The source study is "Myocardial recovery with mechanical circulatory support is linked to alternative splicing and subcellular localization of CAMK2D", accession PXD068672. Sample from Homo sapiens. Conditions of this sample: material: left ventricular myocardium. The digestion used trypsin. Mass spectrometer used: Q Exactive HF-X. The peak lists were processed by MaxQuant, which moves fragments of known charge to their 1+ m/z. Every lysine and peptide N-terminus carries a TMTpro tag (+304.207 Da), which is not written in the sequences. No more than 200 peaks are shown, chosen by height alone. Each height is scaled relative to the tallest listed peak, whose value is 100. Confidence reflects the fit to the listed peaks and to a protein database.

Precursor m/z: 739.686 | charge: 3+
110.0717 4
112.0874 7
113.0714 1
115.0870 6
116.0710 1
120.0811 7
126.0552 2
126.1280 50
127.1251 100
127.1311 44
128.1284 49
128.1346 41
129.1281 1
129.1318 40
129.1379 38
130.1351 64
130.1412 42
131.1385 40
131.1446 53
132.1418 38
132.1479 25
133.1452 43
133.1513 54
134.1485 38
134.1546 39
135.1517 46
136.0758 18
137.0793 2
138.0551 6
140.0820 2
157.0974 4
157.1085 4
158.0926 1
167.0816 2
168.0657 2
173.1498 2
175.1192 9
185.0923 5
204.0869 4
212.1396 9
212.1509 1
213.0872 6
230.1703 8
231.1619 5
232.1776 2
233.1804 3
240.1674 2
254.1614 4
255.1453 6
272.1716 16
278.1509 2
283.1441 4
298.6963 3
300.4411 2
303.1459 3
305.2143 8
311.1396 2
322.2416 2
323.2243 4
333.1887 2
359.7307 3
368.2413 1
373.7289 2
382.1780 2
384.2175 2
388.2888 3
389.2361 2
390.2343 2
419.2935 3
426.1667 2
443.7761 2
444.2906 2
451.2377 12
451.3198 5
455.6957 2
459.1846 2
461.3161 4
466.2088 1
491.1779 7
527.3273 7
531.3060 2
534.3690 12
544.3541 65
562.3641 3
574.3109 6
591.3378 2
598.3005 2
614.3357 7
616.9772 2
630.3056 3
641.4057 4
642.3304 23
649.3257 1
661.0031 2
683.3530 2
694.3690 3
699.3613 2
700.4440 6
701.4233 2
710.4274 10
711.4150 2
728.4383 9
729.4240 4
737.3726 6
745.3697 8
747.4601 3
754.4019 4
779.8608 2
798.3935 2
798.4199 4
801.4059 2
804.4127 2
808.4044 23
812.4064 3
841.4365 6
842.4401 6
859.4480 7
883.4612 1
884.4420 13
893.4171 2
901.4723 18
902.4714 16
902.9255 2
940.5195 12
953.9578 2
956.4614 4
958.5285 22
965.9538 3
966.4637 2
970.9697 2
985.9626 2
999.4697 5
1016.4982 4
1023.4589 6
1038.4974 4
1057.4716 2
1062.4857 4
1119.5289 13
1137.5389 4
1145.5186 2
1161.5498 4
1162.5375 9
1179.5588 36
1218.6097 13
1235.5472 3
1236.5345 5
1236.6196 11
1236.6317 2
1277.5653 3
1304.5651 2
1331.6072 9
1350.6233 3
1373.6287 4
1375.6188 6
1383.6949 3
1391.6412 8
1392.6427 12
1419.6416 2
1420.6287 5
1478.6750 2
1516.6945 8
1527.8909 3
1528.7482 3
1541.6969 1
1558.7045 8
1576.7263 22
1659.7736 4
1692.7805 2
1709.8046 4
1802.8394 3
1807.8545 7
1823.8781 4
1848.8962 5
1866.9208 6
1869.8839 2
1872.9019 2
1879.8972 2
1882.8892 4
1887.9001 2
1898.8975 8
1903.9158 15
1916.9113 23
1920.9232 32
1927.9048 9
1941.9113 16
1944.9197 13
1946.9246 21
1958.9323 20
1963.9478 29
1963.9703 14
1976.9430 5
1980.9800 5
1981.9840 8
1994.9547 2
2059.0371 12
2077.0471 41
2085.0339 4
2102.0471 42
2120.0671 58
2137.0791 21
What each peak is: 175.1192 y1 +R, 272.1716 y2 +P, 591.3378 y4 +YR, 754.4019 y5 +Y, 901.4723 y6 +F, 451.2377 y6++, 1016.4982 y7 +D, 1179.5588 y8 +Y, 1391.6412 y10 +PD, 1478.6750 y11 +S, 461.3161 b1 +R, 231.1619 b1++, 642.3304 b2 +T[+79.9663], 1038.4974 b6, 157.1085 y1-H2O, 158.0926 y1-NH3, 254.1614 y2-H2O, 255.1453 y2-NH3, 574.3109 y4-NH3, 737.3726 y5-NH3, 884.4420 y6-NH3, 999.4697 y7-NH3, 1161.5498 y8-H2O, 1162.5375 y8-NH3, 1277.5653 y9-NH3, 1373.6287 y10-H2O, 1558.7045 y12-NH3, 544.3541 b2-H3PO4, 641.4057 b3-H3PO4, 728.4383 b4-H3PO4, 808.4044 b4-H2O, 940.5195 b6-H3PO4, 1218.6097 b8-H3PO4, 1528.7482 b10-H3PO4, 614.3357 a2, 426.1667 int(YDF), 491.1779 int(PDYD), 630.3056 int(FYYR), 112.0874 imm(R-NH3), 120.0811 imm(F), 136.0758 imm(Y), 305.2143 cleaved tag, 126.1280 tag reporter, 127.1251 tag reporter, 127.1311 tag reporter, 128.1284 tag reporter, 128.1346 tag reporter, 129.1281 tag reporter, 129.1318 tag reporter, 129.1379 tag reporter, 130.1351 tag reporter, 130.1412 tag reporter, 131.1385 tag reporter, 131.1446 tag reporter, 132.1418 tag reporter, 132.1479 tag reporter, 133.1452 tag reporter, 133.1513 tag reporter, 134.1485 tag reporter, 134.1546 tag reporter, 135.1517 tag reporter, 137.0793 imm(Y) M+1, 902.4714 y6 M+1, 1392.6427 y10 M+1
ID: RT[+79.9663]PSPDYDFYYRPR
Assignment confidence: 0.98
Calculated mass: 2216.0377 Da
Matched intensity: 60%
Bonds covered: 11 of 13
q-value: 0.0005
From protein: Titin (TTN, Q8WZ42)
Protein's organism: Homo sapiens
Residues the ladder does not order: P5-D6, Y11-R12